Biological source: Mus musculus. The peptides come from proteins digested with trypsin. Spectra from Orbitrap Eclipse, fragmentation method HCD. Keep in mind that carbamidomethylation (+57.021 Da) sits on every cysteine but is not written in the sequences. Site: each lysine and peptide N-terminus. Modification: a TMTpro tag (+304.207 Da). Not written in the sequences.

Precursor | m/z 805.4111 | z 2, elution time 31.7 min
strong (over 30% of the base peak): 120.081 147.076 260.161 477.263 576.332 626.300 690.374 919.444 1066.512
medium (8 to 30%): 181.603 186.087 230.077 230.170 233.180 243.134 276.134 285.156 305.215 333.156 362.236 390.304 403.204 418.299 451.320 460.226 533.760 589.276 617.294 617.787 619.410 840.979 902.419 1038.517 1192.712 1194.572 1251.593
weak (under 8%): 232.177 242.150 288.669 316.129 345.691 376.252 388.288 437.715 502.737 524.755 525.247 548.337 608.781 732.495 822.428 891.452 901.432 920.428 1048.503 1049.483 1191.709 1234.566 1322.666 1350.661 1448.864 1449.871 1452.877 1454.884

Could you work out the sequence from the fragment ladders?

Since the precursor at m/z 805.4111 has charge 2+, its neutral mass is 1608.808 Da.

b ions, from the N-terminus, starting at a proton (1.007):
b1 362.236: +361.229 = G with the terminal +304.21
b2 477.263: +115.027 = D
b3 576.332: +99.069 = V
b4 690.374: +114.042 = N
b6 919.444: +229.070 = a gap that may be D + N (this step gives no order)
b7 1066.512: +147.068 = F
b8 1194.572: +128.060 = Q
b9 1251.593: +57.021 = G
b10 1350.661: +99.068 = V
Subtracting water and the last b ion from MH+: 241.14 = a gap that may be L/I + Q (this step gives no order)

Putting the steps together: GDVN[gap 229.070]FQGV[gap 241.14]. This is not a full sequence.

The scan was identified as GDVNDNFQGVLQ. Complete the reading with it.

229.070 Da is DN, whose residues add up to 229.070.
241.14 Da is LQ, whose residues add up to 241.143.
The peptide's calculated mass is 1608.807 Da.

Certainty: 0.99
Fragment ions: [(120.08, "immonium F"), (147.08, "y(1)"), (186.09, "int(QG)"), (230.08, "int(ND)"), (242.15, "y(2)-H2O"), (243.13, "y(2)-NH3"), (260.16, "y(2)"), (276.13, "int(FQ)"), (285.16, "int(QGV)"), (305.22, "whole tag"), (333.16, "int(FQG)"), (362.24, "b(1)"), (477.26, "b(2)"), (548.34, "a(3)"), (576.33, "b(3)"), (690.37, "b(4)"), (891.45, "a(6)"), (901.43, "b(6)-H2O"), (902.42, "b(6)-NH3"), (919.44, "b(6)"), (1038.52, "a(7)"), (1048.50, "b(7)-H2O"), (1049.48, "b(7)-NH3"), (1066.51, "b(7)"), (1194.57, "b(8)"), (1234.57, "b(9)-NH3"), (1251.59, "b(9)"), (1322.67, "a(10)"), (1350.66, "b(10)")]